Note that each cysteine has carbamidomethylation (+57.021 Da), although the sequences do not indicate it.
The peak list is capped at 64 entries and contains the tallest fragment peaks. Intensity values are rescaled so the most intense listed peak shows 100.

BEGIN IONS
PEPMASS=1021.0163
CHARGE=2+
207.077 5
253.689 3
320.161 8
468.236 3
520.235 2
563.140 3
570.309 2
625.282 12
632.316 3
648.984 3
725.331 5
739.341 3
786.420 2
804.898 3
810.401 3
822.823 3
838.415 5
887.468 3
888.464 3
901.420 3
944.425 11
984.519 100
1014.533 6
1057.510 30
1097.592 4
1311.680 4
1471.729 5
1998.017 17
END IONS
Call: (carb)-YLLHCDVIPPLCEQLK, probable, 85%
Calculated mass: 2040.0173 Da | Error: +0.4 ppm | Cleavages seen: 8 of 15 | Species: Nematostella vectensis | Neutral mass: 2040.018 Da | Order taken from the database: D6-V7, P10-K16
Peak labels: 207.077 is b1 | 320.161 is b2 | 570.309 is b4 | 725.331 is int(PPLCEQ) | 804.898 is y13^2 | 887.468 is y7 | 944.425 is b7 | 984.519 is y8 | 1057.510 is b8 | 1097.592 is y9 | 1311.680 is y11 | 1471.729 is y12

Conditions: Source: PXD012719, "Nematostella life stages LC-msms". Derived from Nematostella vectensis. Digestion protease: trypsin. Measurements were performed with Q Exactive as the instrument. The peak lists were processed by MaxQuant, which moves fragments of known charge to their 1+ m/z.